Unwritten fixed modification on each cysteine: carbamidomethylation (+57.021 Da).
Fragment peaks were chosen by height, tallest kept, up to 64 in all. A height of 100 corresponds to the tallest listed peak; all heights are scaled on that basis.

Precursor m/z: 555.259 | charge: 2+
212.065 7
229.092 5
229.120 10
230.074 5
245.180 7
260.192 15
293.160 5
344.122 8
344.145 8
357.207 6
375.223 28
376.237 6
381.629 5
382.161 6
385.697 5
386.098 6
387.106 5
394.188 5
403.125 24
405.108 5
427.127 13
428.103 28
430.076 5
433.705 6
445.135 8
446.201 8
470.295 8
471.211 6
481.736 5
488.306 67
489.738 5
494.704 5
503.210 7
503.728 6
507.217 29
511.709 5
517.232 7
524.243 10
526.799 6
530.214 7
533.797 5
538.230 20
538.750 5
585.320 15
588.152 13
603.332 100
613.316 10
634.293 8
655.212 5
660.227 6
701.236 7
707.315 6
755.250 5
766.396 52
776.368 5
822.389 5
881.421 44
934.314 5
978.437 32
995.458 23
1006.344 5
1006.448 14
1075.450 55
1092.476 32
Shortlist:
#1 NNDYDLDLK - 99%
Molecular formula: C47H72N12O19
Calculated monoisotopic mass: 1108.5037 Da
Cleavages seen: 7 of 8
Organism: Saccharomyces cerevisiae
Neutral mass: 1108.503 Da
Annotation: y5 at 603.332, y4 at 488.306, y6 at 766.396, y7 at 881.421, y8-NH3 at 978.437, y3 at 375.223, y8 at 995.458, y2 at 260.192, y5-H2O at 585.320, y4-H2O at 470.295, int DLD at 344.145, b3 at 344.122, b2-NH3 at 212.065, y3-H2O at 357.207, int ND at 230.074, b2 at 229.092

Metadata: The sample was obtained from Saccharomyces cerevisiae. Digestion enzyme: trypsin. Mass spectrometer used: timsTOF Pro.